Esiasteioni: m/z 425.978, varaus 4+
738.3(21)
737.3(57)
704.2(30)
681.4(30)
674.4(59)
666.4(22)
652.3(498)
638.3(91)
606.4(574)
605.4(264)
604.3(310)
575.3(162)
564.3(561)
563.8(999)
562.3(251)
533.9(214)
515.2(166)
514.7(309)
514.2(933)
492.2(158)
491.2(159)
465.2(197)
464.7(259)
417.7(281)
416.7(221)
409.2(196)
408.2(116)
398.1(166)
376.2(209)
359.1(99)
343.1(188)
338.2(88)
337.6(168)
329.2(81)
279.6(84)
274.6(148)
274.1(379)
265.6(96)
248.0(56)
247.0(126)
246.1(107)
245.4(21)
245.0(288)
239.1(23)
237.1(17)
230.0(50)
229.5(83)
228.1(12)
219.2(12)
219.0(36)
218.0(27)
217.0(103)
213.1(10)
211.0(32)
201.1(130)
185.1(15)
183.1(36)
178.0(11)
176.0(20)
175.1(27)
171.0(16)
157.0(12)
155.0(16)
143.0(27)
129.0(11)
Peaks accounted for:
  464.7 y8++
  514.2 y9++ +V
  563.8 y10++ +V
  575.3 b5
  674.4 b6 +V
  343.1 y6++ or y9+++
Sequences that fit:
  QHIPVVVNENMVGHK, firm
Monoisotopic mass: 1699.8828 Da
Cleavages seen: 3 of 14
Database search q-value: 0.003
Protein: Small ribosomal subunit protein uS19 (rpsS, A0A1E7YTS2)
Location: 56-70
Organism: Acidithiobacillus caldus
Measured neutral mass: 1699.883 Da
Residues whose order the peaks leave open: Q1-V5, N8-K15

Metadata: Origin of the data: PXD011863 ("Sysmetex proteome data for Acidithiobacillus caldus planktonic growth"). Derived from Acidithiobacillus caldus. Part of a biomining project studying planktonic and mineral-attached (biofilm) cells of acidophilic bacteria during chalcopyrite bioleaching, alone or in combinations and inoculation orders. This dataset holds proteomes of planktonic Acidithiobacillus caldus cells. Peptides were produced with trypsin as the protease. The experiment used LTQ Orbitrap Elite as its mass spectrometer. The fragment scans are low resolution (about ±0.5 m/z).